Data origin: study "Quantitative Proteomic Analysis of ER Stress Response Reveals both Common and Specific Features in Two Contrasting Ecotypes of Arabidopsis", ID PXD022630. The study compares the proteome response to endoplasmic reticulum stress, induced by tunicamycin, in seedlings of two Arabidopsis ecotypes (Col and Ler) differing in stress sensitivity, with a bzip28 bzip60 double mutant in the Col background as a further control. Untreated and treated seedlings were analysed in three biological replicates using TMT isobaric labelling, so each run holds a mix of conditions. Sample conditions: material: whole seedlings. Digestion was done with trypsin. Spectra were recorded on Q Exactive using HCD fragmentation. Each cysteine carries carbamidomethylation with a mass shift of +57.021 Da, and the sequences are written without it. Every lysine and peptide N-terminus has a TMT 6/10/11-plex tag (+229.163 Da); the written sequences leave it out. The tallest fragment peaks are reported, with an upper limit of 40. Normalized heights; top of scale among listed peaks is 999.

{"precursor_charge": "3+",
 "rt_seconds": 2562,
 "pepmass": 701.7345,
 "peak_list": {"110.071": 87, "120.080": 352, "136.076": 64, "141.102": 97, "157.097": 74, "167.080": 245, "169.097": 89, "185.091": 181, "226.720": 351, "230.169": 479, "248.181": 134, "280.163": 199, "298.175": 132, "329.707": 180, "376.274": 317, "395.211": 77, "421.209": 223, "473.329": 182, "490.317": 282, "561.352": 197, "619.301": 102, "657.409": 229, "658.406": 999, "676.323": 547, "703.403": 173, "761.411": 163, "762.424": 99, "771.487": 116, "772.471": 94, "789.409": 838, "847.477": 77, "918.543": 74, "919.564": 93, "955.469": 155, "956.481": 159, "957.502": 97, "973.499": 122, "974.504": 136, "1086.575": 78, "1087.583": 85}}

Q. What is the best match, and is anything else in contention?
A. CASAGIPSIVFLPANK - confident

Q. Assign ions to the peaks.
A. 120.080 [immonium F] | 141.102 [internal PA-CO] | 157.097 [internal PS-CO] | 167.080 [internal PS-H2O] | 169.097 [internal PA] | 185.091 [internal PS] | 230.169 [tag ion] | 280.163 [internal IPS-H2O] | 298.175 [internal IPS] | 329.707 [y4(2+)] | 376.274 [y1] | 490.317 [y2] | 561.352 [y3] | 619.301 [b4] | 658.406 [y4] | 676.323 [b5] | 761.411 [a6] | 762.424 [a6+i] | 771.487 [y5] | 789.409 [b6] | 955.469 [b8-H2O] | 956.481 [b8-H2O+i] | 973.499 [b8] | 974.504 [b8+i] | 1086.575 [b9] | 1087.583 [b9+i]

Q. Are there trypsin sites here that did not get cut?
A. None were missed.

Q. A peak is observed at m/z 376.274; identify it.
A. Assignment for m/z 376.274: y1, i.e. the last residue (K), charge 1+.